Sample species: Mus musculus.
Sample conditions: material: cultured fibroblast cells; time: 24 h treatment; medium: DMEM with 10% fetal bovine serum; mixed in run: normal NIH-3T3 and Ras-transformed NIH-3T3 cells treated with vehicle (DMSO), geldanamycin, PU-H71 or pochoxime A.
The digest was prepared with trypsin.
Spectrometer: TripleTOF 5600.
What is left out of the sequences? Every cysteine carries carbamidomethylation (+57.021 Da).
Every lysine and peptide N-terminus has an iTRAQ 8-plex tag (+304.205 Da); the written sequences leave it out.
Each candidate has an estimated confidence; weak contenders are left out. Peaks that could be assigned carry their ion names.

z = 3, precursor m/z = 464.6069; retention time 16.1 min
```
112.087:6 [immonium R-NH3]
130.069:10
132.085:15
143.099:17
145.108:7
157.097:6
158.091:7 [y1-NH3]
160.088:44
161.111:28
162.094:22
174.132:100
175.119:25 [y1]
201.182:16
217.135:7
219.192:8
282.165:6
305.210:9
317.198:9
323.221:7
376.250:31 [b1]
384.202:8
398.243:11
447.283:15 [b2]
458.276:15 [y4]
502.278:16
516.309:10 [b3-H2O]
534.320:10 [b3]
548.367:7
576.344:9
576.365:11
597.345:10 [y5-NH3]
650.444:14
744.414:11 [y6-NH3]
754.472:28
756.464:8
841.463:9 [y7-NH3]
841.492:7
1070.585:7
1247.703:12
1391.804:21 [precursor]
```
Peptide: AASPFRSPVR (prob. 0.99)
Modified residues: only the fixed ones
Monoisotopic mass: 1390.7988 Da
Mass error: +0.1 ppm
Matched intensity: 28%
Backbone bonds with an ion: 5 of 9
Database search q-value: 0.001
Species: Mus musculus
Neutral mass: 1390.799 Da